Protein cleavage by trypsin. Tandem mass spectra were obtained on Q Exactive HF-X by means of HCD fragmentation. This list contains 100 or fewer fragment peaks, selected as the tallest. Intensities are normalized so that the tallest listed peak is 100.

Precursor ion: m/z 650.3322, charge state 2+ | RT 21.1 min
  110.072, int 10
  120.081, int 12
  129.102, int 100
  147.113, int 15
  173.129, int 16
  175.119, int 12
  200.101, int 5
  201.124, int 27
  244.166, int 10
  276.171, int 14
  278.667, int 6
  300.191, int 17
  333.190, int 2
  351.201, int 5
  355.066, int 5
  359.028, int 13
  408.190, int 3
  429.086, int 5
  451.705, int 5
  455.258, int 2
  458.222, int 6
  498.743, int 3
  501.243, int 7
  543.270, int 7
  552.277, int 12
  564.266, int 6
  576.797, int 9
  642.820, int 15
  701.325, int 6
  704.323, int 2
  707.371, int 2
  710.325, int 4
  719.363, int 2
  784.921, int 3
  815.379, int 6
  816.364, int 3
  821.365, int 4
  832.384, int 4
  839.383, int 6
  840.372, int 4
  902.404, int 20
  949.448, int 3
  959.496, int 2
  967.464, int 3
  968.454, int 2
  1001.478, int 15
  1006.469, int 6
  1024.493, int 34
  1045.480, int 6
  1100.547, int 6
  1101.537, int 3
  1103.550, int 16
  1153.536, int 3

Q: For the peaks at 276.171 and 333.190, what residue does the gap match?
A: It works out to 57.019, which fits glycine (G) (residue mass 57.021).

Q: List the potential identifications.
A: FKGKEETEGFK - almost certain, 99%

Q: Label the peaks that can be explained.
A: y1 147.11, y3 351.20, y6 710.33, y7 839.38, y8 967.46, y9 1024.49, y10^2+ 576.80, b2 276.17, b3 333.19, b6 719.36, b8 949.45, b9 1006.47, b10 1153.54, y1-18 129.10, y5-17 564.27, y7-18 821.37, imm(F) 120.08

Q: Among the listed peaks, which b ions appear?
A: b2, b3, b6, b8, b9 and b10.

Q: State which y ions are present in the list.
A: y1, y3, y6, y7, y8, y9 and y10.

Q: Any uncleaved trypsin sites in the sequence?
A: 2, located after K2 and K4.